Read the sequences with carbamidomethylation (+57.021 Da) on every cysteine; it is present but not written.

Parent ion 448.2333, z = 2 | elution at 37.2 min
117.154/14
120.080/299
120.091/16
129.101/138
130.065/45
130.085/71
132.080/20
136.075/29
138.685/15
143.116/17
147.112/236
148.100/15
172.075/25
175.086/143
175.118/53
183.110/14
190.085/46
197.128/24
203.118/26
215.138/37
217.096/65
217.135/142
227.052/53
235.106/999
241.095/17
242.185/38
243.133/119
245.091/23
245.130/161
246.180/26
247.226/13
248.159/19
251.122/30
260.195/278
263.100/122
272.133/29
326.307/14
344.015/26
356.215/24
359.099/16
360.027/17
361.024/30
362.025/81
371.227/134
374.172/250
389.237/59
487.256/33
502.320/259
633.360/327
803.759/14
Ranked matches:
- DFMLELK	0.99
Formula: C41H66N8O12S | Calculated monoisotopic mass: 894.4521 Da | Precursor error: -0.0 ppm | Measured neutral mass: 894.452 Da
Interpreted peaks: 120.080 -> immonium F | 129.101 -> y1-H2O | 130.085 -> y1-NH3 | 147.112 -> y1 | 215.138 -> internal LE-CO | 217.135 -> internal ML-CO | 235.106 -> a2 | 242.185 -> y2-H2O | 243.133 -> internal LE | 245.091 -> b2-H2O | 245.130 -> internal ML | 260.195 -> y2 | 263.100 -> b2 | 356.215 -> internal LEL | 371.227 -> y3-H2O | 374.172 -> internal MLE | 389.237 -> y3 | 487.256 -> internal MLEL | 502.320 -> y4 | 633.360 -> y5

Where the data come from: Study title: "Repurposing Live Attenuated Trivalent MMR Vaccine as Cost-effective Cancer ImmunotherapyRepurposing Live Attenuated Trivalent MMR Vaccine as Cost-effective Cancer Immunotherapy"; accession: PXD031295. In terms of species, the sample is from Mus musculus. Sample details: strain: Hepa 1-6 syngeneic tumor; material: tumor tissue, formalin-fixed paraffin-embedded. Digestion was done with trypsin. Spectrometer: Orbitrap Exploris 480.